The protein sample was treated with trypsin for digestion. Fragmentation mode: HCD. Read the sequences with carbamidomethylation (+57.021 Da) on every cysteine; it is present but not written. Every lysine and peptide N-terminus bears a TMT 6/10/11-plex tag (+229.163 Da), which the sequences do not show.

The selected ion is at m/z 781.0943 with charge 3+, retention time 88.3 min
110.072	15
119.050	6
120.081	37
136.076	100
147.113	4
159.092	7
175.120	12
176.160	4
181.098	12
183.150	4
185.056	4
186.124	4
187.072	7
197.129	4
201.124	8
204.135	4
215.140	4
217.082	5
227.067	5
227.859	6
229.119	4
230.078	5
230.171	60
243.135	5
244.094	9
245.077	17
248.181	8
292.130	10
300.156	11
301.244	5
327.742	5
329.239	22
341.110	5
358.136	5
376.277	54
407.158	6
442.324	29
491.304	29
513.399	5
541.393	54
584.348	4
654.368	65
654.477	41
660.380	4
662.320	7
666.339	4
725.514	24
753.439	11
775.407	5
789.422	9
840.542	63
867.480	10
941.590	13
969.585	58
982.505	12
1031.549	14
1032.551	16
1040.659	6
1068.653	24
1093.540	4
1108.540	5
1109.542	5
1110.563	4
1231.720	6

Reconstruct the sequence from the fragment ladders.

The precursor m/z of 781.0943 at charge 3+ translates to a neutral mass of 2340.261 Da.

Beginning at water plus a proton (19.018), read the y ions from the C-terminus:
y1 376.277: +357.259 = K(+229.16)
y2 491.304: +115.027 = D
y3 654.368: +163.064 = Y
y4 753.439: +99.071 = V
y5 867.480: +114.041 = N
y6 982.505: +115.025 = D
y7 1110.563: +128.058 = Q
Mass difference, last y ion to MH+: 1230.71 = an unresolved gap

b series, N-terminal end first, starting from the mass of a proton (1.007):
b1 329.239: +328.232 = V with the terminal +229.16
b2 442.324: +113.085 = L/I
b3 541.393: +99.069 = V
b4 654.477: +113.084 = L/I
b5 725.514: +71.037 = A
b6 840.542: +115.028 = D
b7 969.585: +129.043 = E
b8 1068.653: +99.068 = V
b9 1231.720: +163.067 = Y

The peptide in the match is VLVLADEVYQDNVYDK, at 2340.262 Da by calculation. Telling L from I takes more than these masses.

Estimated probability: 99%
Matched peaks:
mz,ion
136.08,imm Y
187.07,internal AD
201.12,internal EV-CO
217.08,internal DE-CO
227.07,internal DE-H2O
229.12,internal EV
230.08,internal DN
230.17,cleaved tag
244.09,internal QD
245.08,internal DE
292.13,internal YQ
300.16,internal LAD
301.24,a1
329.24,b1
358.14,internal QDN
376.28,y1
407.16,internal YQD
442.32,b2
491.30,y2
513.40,a3
541.39,b3
654.37,y3
654.48,b4
725.51,b5
753.44,y4
840.54,b6
867.48,y5
941.59,a7
969.59,b7
982.51,y6
1040.66,a8
1068.65,b8
1093.54,y7-NH3
1110.56,y7
1231.72,b9